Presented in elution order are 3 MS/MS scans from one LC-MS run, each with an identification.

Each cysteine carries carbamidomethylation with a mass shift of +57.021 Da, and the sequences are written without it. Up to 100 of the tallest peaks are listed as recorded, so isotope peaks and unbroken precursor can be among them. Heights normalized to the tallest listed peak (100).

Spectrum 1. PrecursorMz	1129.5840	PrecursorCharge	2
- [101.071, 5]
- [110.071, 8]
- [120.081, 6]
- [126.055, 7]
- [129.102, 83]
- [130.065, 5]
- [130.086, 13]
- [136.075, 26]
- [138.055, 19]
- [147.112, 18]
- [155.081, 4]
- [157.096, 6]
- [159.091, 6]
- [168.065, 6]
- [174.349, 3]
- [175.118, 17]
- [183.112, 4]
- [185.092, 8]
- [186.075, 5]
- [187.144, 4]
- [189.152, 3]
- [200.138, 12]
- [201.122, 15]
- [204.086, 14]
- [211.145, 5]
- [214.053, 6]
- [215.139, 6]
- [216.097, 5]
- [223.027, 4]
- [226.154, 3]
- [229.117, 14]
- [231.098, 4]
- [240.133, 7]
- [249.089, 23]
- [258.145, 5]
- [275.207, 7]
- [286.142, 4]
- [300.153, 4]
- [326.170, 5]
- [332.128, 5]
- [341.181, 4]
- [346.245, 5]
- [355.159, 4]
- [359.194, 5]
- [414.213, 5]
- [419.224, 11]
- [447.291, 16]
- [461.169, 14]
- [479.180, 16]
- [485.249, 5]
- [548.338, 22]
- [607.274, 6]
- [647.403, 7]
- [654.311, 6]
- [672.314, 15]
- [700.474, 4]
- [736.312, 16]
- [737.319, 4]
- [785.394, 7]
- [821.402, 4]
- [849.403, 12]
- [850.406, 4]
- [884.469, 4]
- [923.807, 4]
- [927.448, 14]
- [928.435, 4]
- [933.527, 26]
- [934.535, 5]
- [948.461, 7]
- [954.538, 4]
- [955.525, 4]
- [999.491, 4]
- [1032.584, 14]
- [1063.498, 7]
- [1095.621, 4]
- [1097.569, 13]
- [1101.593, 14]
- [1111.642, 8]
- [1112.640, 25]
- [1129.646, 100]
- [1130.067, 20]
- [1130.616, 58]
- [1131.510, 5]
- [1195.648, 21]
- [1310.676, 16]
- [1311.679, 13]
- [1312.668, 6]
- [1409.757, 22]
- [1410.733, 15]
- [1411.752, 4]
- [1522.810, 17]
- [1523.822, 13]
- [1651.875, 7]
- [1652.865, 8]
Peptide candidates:
* TM[Oxidation]TEKEIVDYVASQVTTAKK [confident, 99%]
Mass error: +1.0 ppm
Assignments:
imm(Q)	101.071
y1-H2O+	129.102
y1-NH3+	130.086
imm(Y)	136.075
y1+	147.112
b2-CH4SO+	185.092
internal VAS-H2O	240.133
b2+	249.089
internal VAS	258.145
y2+	275.207
b3-H2O+	332.128
internal TEK-H2O	341.181
y3+	346.245
internal TEK	359.194
y4+	447.291
b4-H2O+	461.169
b4+	479.180
y5+	548.338
b5+	607.274
y6+	647.403
b11-H2O++	654.311
b6-CH4SO+	672.314
b6+	736.312
b6+ iso1	737.319
a7+	821.402
b7+	849.403
b7+ iso1	850.406
b8-CH4SO+	884.469
y9+	933.527
y9+ iso1	934.535
b8+	948.461
b9-CH4SO+	999.491
y10+	1032.584
b9+	1063.498
y11+	1195.648
y12+	1310.676
y12+ iso1	1311.679
y13+	1409.757
y15+	1651.875
y15+ iso1	1652.865

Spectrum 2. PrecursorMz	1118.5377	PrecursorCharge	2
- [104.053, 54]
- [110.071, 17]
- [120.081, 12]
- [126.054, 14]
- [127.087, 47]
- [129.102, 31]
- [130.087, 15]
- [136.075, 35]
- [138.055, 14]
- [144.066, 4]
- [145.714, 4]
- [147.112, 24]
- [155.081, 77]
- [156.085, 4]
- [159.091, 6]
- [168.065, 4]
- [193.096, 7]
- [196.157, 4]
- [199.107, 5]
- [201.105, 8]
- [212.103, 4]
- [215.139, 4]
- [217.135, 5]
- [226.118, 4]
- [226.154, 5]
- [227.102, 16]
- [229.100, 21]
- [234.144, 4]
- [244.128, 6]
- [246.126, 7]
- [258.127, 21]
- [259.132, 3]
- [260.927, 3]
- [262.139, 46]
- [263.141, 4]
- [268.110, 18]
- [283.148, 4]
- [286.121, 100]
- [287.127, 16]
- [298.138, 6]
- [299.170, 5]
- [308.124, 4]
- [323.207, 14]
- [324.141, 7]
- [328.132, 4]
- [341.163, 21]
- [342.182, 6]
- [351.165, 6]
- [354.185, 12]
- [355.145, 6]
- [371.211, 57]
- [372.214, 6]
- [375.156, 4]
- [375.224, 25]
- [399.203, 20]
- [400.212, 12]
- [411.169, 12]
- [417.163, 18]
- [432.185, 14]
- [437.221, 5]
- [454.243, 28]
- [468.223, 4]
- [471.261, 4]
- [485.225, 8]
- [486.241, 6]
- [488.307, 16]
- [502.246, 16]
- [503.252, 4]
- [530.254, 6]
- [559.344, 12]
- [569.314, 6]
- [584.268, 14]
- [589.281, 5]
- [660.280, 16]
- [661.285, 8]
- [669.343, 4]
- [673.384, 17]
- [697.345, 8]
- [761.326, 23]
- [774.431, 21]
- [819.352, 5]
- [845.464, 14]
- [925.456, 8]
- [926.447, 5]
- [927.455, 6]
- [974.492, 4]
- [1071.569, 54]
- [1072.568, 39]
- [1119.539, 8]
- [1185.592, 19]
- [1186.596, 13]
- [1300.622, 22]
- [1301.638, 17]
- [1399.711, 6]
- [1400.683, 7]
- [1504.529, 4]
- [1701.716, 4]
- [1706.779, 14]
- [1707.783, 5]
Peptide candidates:
* GPMIMSGYVNDPEATNALIDK [confident, 99%]
Mass error: +2.5 ppm
Assignments:
imm(M)	104.053
a2+	127.087
y1-H2O+	129.102
y1-NH3+	130.087
imm(Y)	136.075
y1+	147.112
b2+	155.081
b2+ iso1	156.085
internal PE-CO	199.107
internal PM-CO	201.105
internal PE	227.102
internal PM	229.100
y2-H2O+	244.128
a3+	258.127
a3+ iso1	259.132
y2+	262.139
y2+ iso1	263.141
b3-H2O+	268.110
b3+	286.121
b3+ iso1	287.127
internal PEA	298.138
internal NAL	299.170
internal SGY	308.124
internal PMI	342.182
a4+	371.211
a4+ iso1	372.214
y3+	375.224
b4+	399.203
y4+	488.307
b5+	530.254
y5+	559.344
internal PEATNA	584.268
y6+	673.384
y7+	774.431
b8-H2O+	819.352
y8+	845.464
y10+	1071.569
y10+ iso1	1072.568
y12+	1300.622
y13+	1399.711

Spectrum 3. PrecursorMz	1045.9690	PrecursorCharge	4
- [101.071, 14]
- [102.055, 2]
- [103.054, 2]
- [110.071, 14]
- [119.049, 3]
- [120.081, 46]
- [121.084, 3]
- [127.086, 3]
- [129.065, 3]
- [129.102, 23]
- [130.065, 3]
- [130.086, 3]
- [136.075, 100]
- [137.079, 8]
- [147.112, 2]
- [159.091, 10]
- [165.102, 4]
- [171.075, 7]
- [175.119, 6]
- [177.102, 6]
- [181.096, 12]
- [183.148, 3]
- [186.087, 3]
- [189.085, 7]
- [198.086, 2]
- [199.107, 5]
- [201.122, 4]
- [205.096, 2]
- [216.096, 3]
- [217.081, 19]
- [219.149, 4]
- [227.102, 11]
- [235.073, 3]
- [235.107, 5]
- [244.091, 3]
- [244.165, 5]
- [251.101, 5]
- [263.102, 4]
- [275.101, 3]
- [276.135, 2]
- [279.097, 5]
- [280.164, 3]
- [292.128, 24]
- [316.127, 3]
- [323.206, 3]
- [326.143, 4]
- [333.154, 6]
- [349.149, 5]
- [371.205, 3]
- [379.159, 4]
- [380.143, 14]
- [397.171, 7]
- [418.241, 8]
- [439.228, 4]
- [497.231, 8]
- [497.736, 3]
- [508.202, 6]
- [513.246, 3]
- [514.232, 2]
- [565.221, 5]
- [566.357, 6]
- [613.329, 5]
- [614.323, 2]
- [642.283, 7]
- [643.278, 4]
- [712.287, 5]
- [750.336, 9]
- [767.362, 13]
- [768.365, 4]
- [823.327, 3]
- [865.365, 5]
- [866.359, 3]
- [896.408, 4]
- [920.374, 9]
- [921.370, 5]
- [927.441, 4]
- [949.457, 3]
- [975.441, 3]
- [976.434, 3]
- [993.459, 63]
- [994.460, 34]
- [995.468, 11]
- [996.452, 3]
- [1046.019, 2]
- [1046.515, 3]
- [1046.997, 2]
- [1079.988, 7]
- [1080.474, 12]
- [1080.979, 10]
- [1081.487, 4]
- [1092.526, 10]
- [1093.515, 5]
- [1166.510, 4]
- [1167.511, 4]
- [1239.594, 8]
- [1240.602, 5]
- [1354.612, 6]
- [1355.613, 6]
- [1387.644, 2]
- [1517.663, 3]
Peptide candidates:
* TDYQGFQSM[Oxidation]YTFVTSHLPPGFNEYDFVPESFDRDK [fairly confident, 90%]
Mass error: -0.1 ppm
Assignments:
imm(Q)	101.071
imm(E)	102.055
imm(H)	110.071
imm(F)	120.081
imm(F) iso1	121.084
y1-H2O+	129.102
y1-NH3+	130.086
imm(Y)	136.075
imm(Y) iso1	137.079
y1+	147.112
internal GF-CO	177.102
internal QG	186.087
a2+	189.085
internal QS-H2O	198.086
internal PE-CO	199.107
internal VT	201.122
internal GF	205.096
internal QS	216.096
b2+	217.081
internal PE	227.102
internal SM[Oxidation]	235.073
internal SF	235.107
internal NE	244.091
internal DY-CO	251.101
internal DF	263.102
internal FQ	276.135
internal DY	279.097
internal YQ	292.128
internal TSH	326.143
internal QGF	333.154
internal YQG	349.149
b3+	380.143
y3+	418.241
internal TSHL	439.228
y8++	497.231
y8++ iso1	497.736
b4+	508.202
internal PPGFN	513.246
b5+	565.221
internal PPGFNE	642.283
b6+	712.287
y6-NH3+	750.336
y6+	767.362
y6+ iso1	768.365
b7-NH3+	823.327
y7+	896.408
y8-H2O+	975.441
y8-NH3+	976.434
y8+	993.459
y8+ iso1	994.460
y8+ iso2	995.468
y18++	1079.988
y9+	1092.526
y10+	1239.594
y10+ iso1	1240.602
y11+	1354.612
y11+ iso1	1355.613
y12+	1517.663

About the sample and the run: Digestion: trypsin. Run on Q Exactive, fragmented with HCD.